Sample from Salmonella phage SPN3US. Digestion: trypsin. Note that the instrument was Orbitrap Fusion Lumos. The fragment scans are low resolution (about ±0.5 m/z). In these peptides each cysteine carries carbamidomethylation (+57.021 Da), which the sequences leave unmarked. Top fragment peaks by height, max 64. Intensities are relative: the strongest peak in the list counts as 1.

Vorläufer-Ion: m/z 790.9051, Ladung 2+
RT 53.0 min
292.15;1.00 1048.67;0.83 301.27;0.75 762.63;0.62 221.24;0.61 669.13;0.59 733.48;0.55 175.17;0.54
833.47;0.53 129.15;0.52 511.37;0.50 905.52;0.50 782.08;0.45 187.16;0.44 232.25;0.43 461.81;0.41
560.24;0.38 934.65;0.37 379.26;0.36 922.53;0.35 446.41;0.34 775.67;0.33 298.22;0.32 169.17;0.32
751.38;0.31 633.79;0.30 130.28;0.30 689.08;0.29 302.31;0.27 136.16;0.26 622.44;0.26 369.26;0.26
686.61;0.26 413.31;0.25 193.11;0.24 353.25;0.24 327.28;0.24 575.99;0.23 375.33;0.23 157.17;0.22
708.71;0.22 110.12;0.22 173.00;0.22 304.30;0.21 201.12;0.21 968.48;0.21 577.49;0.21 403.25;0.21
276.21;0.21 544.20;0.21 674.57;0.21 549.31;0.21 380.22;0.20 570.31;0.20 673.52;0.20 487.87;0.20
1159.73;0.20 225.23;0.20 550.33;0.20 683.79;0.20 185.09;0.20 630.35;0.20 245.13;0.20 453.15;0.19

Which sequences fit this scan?
GYALQNTASTQASIR
Conf.: 99%

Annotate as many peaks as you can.
292.15 is b3, 1048.67 is y10, 762.63 is y7, 221.24 is b2, 175.17 is y1, 833.47 is y8, 782.08 is precursor-H2O 2+, 934.65 is y9, 446.41 is y4, 136.16 is Imm-Y, 193.11 is a2, 375.33 is y3, 157.17 is y1-H2O, 1159.73 is y11-NH3, 630.35 is b6-NH3

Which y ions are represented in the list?
y1, y3, y4, y7, y8, y9 and y10.

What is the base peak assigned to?
The peak at m/z 292.15 belongs to b3, i.e. the first 3 residues (GYA), charge 1+.